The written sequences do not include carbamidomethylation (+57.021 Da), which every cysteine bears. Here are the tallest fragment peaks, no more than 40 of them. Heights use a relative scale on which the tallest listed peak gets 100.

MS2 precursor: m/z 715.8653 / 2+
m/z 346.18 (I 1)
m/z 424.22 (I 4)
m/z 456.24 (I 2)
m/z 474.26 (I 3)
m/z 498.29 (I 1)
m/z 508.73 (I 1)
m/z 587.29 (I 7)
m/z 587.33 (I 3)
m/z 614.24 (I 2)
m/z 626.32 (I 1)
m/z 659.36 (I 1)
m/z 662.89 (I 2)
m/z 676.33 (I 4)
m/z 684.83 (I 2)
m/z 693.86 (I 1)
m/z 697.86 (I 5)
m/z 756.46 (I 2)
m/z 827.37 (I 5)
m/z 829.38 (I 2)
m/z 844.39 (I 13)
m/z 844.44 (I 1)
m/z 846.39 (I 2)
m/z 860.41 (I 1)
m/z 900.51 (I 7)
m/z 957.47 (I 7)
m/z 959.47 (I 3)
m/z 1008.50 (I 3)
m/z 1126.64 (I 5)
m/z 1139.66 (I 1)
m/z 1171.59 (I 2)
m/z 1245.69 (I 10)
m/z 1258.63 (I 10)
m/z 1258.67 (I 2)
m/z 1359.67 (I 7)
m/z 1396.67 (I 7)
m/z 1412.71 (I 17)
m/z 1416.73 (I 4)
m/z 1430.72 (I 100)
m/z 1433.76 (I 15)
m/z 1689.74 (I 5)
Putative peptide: ATSK(+86.04)IQEYYNK (highly likely, 90%)
Chemical formula: C64H99N15O22
Calculated monoisotopic mass: 1429.7089 Da
Error: +5.0 ppm
Matched intensity: 60%
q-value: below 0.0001
Protein: FYVE and coiled-coil domain-containing protein 1 (Fyco1, Q8VDC1)
Location: 1057-1067
Species: Mus musculus
Order taken from the database: Q6-E7, Y9-K11
Matched peaks: 1430.72: p, 844.39: y6, 1258.63: y9, 957.47: y7, 1359.67: y10, 587.29: y4, 827.37: y6-17, 424.22: y3, 474.26: b4, 587.33: b5, 456.24: b4-18, 1171.59: y8, 844.44: b7

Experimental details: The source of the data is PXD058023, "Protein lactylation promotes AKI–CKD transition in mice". In terms of species, the sample is from Mus musculus. The sample: material: kidney. Digest: trypsin. Source instrument: timsTOF Pro. Note that fragments of known charge are reported as if singly charged.